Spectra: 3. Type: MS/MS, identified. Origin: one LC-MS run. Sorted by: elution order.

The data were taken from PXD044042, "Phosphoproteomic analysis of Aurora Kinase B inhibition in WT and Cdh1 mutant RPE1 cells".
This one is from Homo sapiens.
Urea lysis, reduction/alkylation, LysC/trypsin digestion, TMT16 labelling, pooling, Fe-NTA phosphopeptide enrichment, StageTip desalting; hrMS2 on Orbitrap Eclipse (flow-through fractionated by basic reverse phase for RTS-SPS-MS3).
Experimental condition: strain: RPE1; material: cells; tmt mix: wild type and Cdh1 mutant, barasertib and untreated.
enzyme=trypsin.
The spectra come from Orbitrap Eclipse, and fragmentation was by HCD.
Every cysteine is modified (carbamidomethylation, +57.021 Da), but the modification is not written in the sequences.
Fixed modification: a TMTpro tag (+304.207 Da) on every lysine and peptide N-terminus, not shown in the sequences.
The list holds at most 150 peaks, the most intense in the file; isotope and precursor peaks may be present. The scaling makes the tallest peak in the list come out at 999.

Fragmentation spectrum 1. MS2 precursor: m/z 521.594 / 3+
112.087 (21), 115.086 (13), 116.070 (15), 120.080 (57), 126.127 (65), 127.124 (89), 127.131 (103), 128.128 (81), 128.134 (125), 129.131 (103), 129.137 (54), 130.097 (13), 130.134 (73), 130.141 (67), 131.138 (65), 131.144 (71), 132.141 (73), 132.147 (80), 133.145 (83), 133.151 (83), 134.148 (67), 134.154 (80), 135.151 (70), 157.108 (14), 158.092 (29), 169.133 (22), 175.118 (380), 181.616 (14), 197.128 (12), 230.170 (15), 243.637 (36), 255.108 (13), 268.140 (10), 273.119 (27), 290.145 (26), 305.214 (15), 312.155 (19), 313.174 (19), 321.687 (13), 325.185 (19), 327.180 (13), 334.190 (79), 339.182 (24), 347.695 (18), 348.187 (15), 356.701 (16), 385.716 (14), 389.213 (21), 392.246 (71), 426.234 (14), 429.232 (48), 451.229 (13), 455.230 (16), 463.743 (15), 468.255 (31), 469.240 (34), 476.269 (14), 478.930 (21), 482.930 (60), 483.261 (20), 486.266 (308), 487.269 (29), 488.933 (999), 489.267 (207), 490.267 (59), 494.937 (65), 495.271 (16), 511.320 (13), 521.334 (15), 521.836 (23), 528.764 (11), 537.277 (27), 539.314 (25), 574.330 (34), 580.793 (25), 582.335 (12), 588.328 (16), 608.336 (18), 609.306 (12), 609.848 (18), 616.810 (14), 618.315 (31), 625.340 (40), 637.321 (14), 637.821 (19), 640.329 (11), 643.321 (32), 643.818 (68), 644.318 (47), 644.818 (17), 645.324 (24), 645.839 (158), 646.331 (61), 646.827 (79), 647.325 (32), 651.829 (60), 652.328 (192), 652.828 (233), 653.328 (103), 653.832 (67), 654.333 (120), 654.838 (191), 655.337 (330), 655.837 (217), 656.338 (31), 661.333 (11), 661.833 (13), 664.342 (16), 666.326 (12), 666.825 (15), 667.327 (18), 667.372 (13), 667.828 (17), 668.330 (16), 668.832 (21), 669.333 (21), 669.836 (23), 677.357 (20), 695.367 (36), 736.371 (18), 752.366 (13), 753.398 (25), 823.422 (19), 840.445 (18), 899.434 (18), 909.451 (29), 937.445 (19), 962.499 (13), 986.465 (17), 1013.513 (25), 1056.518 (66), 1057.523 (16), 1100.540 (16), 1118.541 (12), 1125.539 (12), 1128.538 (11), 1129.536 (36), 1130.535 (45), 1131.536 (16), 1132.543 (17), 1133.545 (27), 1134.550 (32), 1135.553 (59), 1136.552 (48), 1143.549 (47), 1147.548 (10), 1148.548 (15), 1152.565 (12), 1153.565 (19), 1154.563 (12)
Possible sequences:
* SFS[Phospho]SQRPVDR - 0.98
Peak annotations: 175.118 is y1 +R | 290.145 is y2 +D | 389.213 is y3 +V | 486.266 is y4 +P | 243.637 is y4(2+) | 321.687 is y5(2+) +R | 385.716 is y6(2+) +Q | 429.232 is y7(2+) +S | 392.246 is b1 +S | 539.314 is b2 +F | 637.321 is b8(2+) | 157.108 is y1-H2O | 158.092 is y1-NH3 | 273.119 is y2-NH3 | 468.255 is y4-H2O | 469.240 is y4-NH3 | 625.340 is y5-NH3 | 313.174 is y5-NH3(2+) | 753.398 is y6-NH3 | 463.743 is y8-H3PO4(2+) | 537.277 is y9-H3PO4(2+) | 608.336 is b3-H3PO4 | 695.367 is b4-H3PO4 | 823.422 is b5-H3PO4 | 588.328 is b8-H3PO4(2+) | 645.839 is b9-H3PO4(2+) | 511.320 is a2 | 488.933 is prec-H3PO4(3+) | 169.133 is int PV-CO | 197.128 is int PV | 312.155 is int PVD | 112.087 is imm(R-NH3) | 120.080 is imm(F) | 305.214 is intact tag | 126.127 is reporter | 127.124 is reporter | 127.131 is reporter | 128.128 is reporter | 128.134 is reporter | 129.131 is reporter | 129.137 is reporter | 130.134 is reporter | 130.141 is reporter | 131.138 is reporter | 131.144 is reporter | 132.141 is reporter | 132.147 is reporter | 133.145 is reporter | 133.151 is reporter | 134.148 is reporter | 134.154 is reporter | 135.151 is reporter | 487.269 is y4 isotope | 489.267 is prec-H3PO4(3+) isotope | 637.821 is b8(2+) isotope

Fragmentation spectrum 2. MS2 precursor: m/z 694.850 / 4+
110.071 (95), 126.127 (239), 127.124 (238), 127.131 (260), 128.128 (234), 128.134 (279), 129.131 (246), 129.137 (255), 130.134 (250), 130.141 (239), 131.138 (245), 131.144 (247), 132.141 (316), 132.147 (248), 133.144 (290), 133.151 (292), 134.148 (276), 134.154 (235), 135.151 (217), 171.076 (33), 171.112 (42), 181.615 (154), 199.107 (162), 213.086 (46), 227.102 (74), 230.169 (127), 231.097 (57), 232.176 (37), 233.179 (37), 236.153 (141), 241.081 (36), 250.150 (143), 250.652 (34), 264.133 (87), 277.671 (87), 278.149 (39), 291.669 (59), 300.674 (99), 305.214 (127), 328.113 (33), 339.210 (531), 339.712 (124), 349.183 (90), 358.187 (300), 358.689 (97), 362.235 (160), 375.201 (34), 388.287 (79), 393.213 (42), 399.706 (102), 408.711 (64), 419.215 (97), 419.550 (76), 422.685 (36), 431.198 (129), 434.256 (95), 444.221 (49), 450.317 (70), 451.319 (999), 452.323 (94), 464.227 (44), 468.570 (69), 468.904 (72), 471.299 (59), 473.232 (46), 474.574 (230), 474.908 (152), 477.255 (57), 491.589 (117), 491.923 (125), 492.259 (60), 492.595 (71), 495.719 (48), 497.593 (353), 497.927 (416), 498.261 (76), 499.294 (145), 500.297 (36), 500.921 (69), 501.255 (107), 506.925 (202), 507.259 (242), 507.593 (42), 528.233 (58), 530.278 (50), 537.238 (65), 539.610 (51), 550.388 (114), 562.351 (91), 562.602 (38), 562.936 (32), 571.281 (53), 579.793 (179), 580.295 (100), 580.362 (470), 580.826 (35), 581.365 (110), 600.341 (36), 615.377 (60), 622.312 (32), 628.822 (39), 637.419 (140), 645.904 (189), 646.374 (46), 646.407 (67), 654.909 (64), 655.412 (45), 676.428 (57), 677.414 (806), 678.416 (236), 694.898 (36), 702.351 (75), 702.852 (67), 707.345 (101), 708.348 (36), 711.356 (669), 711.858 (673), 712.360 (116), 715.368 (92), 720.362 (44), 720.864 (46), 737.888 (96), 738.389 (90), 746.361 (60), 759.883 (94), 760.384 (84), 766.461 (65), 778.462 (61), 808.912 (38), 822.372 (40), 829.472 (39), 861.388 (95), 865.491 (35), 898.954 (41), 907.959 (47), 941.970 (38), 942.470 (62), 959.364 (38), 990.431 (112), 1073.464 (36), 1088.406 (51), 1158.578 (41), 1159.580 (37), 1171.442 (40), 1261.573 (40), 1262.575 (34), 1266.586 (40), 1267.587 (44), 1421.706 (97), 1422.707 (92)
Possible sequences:
* GHTDTEGRPPS[Phospho]PPPTSTPEK - 0.99
Peak annotations: 451.319 is y1 +K | 580.362 is y2 +E | 677.414 is y3 +P | 339.210 is y3(2+) | 778.462 is y4 +T | 865.491 is y5 +S | 580.826 is y8(2+) +PPT | 362.235 is b1 +G | 499.294 is b2 +H | 250.150 is b2(2+) | 600.341 is b3 +T | 300.674 is b3(2+) | 715.368 is b4 +D | 358.187 is b4(2+) | 408.711 is b5(2+) +T | 473.232 is b6(2+) +E | 1158.578 is b8 +GR | 579.793 is b8(2+) | 419.215 is b9(3+) +P | 562.351 is y2-H2O | 907.959 is y14-NH3(2+) | 291.669 is b3-H2O(2+) | 349.183 is b4-H2O(2+) | 399.706 is b5-H2O(2+) | 464.227 is b6-H2O(2+) | 571.281 is b8-NH3(2+) | 1421.706 is b11-H3PO4 | 711.356 is b11-H3PO4(2+) | 759.883 is b12-H3PO4(2+) | 471.299 is a2 | 171.112 is int PT-CO | 199.107 is int PT | 213.086 is int TE-H2O | 227.102 is int PE | 231.097 is int TE | 393.213 is int PPPT | 444.221 is int TEGR | 110.071 is imm(H) | 305.214 is intact tag | 126.127 is reporter | 127.124 is reporter | 127.131 is reporter | 128.128 is reporter | 128.134 is reporter | 129.131 is reporter | 129.137 is reporter | 130.134 is reporter | 130.141 is reporter | 131.138 is reporter | 131.144 is reporter | 132.141 is reporter | 132.147 is reporter | 133.144 is reporter | 133.151 is reporter | 134.148 is reporter | 134.154 is reporter | 135.151 is reporter | 250.652 is b2(2+) isotope | 339.712 is y3(2+) isotope | 358.689 is b4(2+) isotope | 419.550 is b9(3+) isotope | 452.323 is y1 isotope | 500.297 is b2 isotope | 580.295 is b8(2+) isotope | 581.365 is y2 isotope | 678.416 is y3 isotope | 711.858 is b11-H3PO4(2+) isotope | 712.360 is b11-H3PO4(2+) 2nd isotope | 760.384 is b12-H3PO4(2+) isotope | 1159.580 is b8 isotope | 1422.707 is b11-H3PO4 isotope

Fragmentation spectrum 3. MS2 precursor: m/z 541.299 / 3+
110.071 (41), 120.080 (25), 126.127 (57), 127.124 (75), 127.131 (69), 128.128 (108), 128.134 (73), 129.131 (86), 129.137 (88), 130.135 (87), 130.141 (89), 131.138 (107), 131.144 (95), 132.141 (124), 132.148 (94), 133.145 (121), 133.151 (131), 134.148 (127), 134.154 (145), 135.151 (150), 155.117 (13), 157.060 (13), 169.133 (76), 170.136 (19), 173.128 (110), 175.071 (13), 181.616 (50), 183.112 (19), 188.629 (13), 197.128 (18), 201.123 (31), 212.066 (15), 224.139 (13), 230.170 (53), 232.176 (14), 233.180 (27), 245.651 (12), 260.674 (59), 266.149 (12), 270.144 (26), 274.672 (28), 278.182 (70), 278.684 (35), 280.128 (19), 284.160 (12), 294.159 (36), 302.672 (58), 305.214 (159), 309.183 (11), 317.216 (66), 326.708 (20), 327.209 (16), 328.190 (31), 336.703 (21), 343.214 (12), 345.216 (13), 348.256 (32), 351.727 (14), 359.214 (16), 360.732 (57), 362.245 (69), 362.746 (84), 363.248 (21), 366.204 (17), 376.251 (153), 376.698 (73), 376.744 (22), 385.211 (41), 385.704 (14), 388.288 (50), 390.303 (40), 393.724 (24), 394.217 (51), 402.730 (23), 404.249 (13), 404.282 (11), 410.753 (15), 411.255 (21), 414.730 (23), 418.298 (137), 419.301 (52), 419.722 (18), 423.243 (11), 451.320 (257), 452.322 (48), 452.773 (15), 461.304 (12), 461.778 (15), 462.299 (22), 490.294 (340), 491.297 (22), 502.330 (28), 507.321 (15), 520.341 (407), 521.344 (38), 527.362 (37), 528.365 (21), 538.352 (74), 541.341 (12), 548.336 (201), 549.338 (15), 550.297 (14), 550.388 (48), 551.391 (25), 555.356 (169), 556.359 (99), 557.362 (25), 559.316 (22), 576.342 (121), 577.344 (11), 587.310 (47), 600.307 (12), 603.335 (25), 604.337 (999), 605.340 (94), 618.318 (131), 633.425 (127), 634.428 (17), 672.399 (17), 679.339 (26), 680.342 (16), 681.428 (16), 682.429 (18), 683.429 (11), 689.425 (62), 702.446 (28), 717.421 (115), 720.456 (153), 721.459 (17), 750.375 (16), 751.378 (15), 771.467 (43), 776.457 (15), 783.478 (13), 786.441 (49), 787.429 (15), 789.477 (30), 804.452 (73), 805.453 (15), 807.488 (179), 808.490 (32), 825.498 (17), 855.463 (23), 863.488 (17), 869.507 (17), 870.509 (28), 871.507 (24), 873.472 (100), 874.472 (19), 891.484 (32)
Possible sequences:
* ANNLSSLS[Phospho]K - 0.99
Peak annotations: 451.320 is y1 +K | 618.318 is y2 +S[Phospho] | 366.204 is y3(2+) +L | 376.251 is b1 +A | 490.294 is b2 +N | 604.337 is b3 +N | 717.421 is b4 +L | 804.452 is b5 +S | 891.484 is b6 +S | 520.341 is y2-H3PO4 | 600.307 is y2-H2O | 260.674 is y2-H3PO4(2+) | 633.425 is y3-H3PO4 | 317.216 is y3-H3PO4(2+) | 720.456 is y4-H3PO4 | 360.732 is y4-H3PO4(2+) | 807.488 is y5-H3PO4 | 404.249 is y5-H3PO4(2+) | 587.310 is b3-NH3 | 786.441 is b5-H2O | 787.429 is b5-NH3 | 873.472 is b6-H2O | 348.256 is a1 | 462.299 is a2 | 576.342 is a3 | 689.425 is a4 | 776.457 is a5 | 863.488 is a6 | 157.060 is int SS-H2O | 173.128 is int LS-CO | 175.071 is int SS | 183.112 is int LS-H2O | 201.123 is int LS | 305.214 is intact tag | 126.127 is reporter | 127.124 is reporter | 127.131 is reporter | 128.128 is reporter | 128.134 is reporter | 129.131 is reporter | 129.137 is reporter | 130.135 is reporter | 130.141 is reporter | 131.138 is reporter | 131.144 is reporter | 132.141 is reporter | 132.148 is reporter | 133.145 is reporter | 133.151 is reporter | 134.148 is reporter | 134.154 is reporter | 135.151 is reporter | 452.322 is y1 isotope | 491.297 is b2 isotope | 521.344 is y2-H3PO4 isotope | 577.344 is a3 isotope | 605.340 is b3 isotope | 634.428 is y3-H3PO4 isotope | 721.459 is y4-H3PO4 isotope | 805.453 is b5 isotope | 808.490 is y5-H3PO4 isotope | 874.472 is b6-H2O isotope